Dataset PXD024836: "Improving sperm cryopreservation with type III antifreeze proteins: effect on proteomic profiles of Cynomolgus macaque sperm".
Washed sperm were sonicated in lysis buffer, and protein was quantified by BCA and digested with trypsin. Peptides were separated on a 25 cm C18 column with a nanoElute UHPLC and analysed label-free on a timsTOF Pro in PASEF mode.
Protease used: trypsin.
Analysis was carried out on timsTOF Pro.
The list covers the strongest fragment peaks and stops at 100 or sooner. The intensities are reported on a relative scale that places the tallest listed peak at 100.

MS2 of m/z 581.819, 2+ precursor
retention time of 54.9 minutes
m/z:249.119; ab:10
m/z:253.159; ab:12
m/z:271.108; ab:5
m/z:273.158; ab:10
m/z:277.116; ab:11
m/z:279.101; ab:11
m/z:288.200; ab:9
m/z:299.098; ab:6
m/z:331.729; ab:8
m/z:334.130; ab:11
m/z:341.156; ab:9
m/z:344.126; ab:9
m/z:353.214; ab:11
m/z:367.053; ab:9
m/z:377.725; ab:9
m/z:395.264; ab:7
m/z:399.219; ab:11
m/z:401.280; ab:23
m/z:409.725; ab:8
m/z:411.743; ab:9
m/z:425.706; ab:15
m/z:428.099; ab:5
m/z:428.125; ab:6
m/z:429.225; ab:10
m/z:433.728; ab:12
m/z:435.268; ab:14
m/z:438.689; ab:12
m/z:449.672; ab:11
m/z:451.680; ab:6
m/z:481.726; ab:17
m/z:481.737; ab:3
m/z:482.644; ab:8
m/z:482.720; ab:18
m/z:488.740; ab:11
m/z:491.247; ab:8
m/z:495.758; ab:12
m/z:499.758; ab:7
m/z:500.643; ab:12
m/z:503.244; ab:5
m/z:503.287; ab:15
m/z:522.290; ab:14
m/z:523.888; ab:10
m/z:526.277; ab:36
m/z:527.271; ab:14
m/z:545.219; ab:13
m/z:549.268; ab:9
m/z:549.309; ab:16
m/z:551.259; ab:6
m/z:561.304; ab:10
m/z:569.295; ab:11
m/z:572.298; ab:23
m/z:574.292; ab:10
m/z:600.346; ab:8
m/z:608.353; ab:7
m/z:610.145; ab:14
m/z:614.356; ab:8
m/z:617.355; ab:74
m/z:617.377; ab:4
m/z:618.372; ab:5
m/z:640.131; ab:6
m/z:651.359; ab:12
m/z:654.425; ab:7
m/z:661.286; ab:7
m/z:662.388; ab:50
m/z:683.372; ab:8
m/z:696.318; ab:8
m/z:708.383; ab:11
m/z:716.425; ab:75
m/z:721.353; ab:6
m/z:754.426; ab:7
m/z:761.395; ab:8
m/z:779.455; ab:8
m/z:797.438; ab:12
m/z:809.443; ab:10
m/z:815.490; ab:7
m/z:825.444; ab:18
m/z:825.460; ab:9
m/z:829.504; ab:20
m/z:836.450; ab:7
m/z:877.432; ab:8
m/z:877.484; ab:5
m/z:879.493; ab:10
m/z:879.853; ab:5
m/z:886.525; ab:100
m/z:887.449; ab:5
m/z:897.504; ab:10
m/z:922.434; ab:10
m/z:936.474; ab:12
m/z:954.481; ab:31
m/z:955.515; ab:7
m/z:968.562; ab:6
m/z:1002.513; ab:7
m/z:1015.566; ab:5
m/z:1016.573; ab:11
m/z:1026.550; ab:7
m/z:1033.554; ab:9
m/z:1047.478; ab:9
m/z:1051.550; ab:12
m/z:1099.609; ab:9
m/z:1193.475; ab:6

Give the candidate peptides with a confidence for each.
FEGIVTDLIR (high)

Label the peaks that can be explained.
| m/z | ion |
|---|---|
| 288.200 | y2 |
| 401.280 | y3 |
| 617.355 | y5 |
| 716.425 | y6 |
| 829.504 | y7 |
| 886.525 | y8 |
| 1015.566 | y9 |
| 277.116 | b2 |
| 249.119 | a2 |
| 399.219 | internal-EGIV |

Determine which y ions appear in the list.
y2, y3, y5, y6, y7, y8 and y9.

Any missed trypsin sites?
The peptide contains none.

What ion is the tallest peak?
At m/z 886.525: y8, corresponding to the last 8 residues (GIVTDLIR), charge 1+.